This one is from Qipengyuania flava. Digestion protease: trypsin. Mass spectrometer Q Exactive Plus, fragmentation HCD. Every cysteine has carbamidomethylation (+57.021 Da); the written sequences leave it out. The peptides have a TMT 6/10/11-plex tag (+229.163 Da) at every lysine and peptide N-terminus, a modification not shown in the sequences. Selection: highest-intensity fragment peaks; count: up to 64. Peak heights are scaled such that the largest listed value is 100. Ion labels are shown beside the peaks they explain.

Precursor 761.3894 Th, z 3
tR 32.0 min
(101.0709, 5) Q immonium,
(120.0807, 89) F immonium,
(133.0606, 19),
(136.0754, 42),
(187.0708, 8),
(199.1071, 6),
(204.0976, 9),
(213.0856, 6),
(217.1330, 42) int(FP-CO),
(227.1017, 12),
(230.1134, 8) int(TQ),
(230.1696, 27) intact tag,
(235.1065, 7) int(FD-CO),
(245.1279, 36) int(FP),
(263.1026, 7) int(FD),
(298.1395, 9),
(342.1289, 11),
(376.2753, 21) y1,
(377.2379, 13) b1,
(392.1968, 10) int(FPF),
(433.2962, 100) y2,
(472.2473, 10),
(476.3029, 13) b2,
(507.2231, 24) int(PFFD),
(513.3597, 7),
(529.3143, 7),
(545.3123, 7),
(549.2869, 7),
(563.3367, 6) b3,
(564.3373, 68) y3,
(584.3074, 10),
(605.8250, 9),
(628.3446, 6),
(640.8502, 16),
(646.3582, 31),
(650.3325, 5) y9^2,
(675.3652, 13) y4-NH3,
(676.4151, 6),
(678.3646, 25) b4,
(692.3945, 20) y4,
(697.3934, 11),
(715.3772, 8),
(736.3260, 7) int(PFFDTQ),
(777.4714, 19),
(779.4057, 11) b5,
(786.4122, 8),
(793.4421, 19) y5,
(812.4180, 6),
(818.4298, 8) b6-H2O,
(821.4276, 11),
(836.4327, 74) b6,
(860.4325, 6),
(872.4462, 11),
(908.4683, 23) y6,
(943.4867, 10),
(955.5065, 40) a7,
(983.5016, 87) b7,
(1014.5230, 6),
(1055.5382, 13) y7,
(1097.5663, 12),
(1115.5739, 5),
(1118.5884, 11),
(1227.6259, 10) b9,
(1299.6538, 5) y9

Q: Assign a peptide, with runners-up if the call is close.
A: FVSDTGFPFFDTQMGK - firm